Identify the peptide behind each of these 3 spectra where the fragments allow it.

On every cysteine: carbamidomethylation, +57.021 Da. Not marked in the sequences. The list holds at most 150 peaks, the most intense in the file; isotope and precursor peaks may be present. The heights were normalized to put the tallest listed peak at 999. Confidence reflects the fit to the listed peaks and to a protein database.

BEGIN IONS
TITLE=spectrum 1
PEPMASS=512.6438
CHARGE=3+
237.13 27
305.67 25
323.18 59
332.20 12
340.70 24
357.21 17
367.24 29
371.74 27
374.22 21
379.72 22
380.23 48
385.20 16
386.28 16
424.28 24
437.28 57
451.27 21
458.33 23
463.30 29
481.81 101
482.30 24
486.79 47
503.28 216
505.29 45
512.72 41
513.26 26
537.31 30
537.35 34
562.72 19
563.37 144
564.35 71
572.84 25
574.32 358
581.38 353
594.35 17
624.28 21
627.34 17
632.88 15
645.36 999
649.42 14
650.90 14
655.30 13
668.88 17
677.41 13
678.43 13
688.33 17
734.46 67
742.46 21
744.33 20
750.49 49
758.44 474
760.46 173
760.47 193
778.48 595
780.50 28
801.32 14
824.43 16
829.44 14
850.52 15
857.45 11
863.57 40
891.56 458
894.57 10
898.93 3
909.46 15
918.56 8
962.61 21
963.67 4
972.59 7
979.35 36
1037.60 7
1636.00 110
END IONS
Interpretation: VHILTK(hib)LAAELNK - 90%
Share of listed intensity explained: 70%
Cleavages seen: 7 of 12
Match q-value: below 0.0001
From protein: Propionyl-CoA carboxylase alpha chain, mitochondrial (Pcca, Q91ZA3)
Measured neutral mass: 1534.910 Da
Fragment assignments: 237.13 b2 | 323.18 y6++ | 332.20 b3-H2O | 357.21 y3-NH3 | 379.72 y7++ | 437.28 b7-H2O++ | 463.30 b4 | 481.81 b8++ | 486.79 y8++ | 503.28 y4 | 537.31 y9++ | 564.35 b5 | 572.84 b10-H2O++ | 574.32 y5 | 627.34 y6-H2O | 645.36 y6 | 750.49 a6 | 758.44 y7 | 760.47 b6-H2O | 778.48 b6 | 863.57 a7 | 891.56 b7 | 962.61 b8 | 972.59 y8

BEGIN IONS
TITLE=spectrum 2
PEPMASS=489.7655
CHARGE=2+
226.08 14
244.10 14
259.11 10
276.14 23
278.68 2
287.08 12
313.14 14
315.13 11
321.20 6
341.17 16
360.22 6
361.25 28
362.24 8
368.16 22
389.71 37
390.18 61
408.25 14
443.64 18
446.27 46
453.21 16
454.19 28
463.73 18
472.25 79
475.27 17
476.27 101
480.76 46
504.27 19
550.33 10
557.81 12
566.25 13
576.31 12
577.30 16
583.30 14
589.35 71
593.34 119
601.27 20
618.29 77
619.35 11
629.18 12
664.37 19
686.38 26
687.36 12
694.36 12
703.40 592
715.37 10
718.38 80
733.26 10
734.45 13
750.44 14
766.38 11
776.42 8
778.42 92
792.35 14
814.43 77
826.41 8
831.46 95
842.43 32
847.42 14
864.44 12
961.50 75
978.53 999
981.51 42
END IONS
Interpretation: FQNLDK(hib)K - 80%; FQNLDKK(hib) - 10%
The doubt is over which residue is modified.
Measured neutral mass: 977.516 Da
Fragment assignments for the leading candidate: 259.11 b2-NH3 | 276.14 b2 | 361.25 y2 | 390.18 b3 | 476.27 y3 | 480.76 parent-H2O++ | 589.35 y4 | 601.27 b5-NH3 | 618.29 b5 | 686.38 y5-NH3 | 703.40 y5 | 814.43 b6-H2O | 831.46 y6 | 978.53 parent

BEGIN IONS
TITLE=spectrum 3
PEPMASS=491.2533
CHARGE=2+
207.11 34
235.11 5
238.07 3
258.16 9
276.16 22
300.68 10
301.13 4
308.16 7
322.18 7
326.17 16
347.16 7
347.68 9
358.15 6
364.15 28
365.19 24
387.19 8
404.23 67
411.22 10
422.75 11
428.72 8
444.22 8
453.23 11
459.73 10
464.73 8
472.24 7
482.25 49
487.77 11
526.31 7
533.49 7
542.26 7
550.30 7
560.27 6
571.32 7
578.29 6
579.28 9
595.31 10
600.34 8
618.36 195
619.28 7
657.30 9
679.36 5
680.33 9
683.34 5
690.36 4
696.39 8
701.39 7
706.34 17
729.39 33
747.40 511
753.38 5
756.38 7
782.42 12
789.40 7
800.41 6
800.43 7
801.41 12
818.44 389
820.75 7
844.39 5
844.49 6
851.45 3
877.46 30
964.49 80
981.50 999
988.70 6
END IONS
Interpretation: YAEK(hib)QTR - 90%
Share of listed intensity explained: 85%
Cleavages seen: 5 of 6
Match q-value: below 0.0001
From protein: Calponin-3 (Cnn3, Q9DAW9)
Measured neutral mass: 980.492 Da
Fragment assignments: 207.11 a2 | 235.11 b2 | 258.16 y2-H2O | 276.16 y2 | 300.68 y4-H2O++ | 364.15 b3 | 365.19 y5-H2O++ | 387.19 y3-NH3 | 404.23 y3 | 472.24 internal EK(hib)Q | 482.25 parent-H2O++ | 560.27 b4-H2O | 578.29 b4 | 600.34 y4-H2O | 618.36 y4 | 706.34 b5 | 729.39 y5-H2O | 747.40 y5 | 800.43 y6-H2O | 801.41 y6-NH3 | 818.44 y6 | 981.50 parent

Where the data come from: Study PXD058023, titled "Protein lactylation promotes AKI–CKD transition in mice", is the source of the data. The sample analysed here came from Mus musculus. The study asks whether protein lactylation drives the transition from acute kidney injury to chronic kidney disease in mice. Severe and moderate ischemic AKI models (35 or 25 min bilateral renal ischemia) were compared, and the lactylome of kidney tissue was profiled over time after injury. The proteins were cleaved with trypsin. Instrument used: timsTOF Pro. Where isotope peaks gave a fragment's charge, it was converted to its singly charged m/z.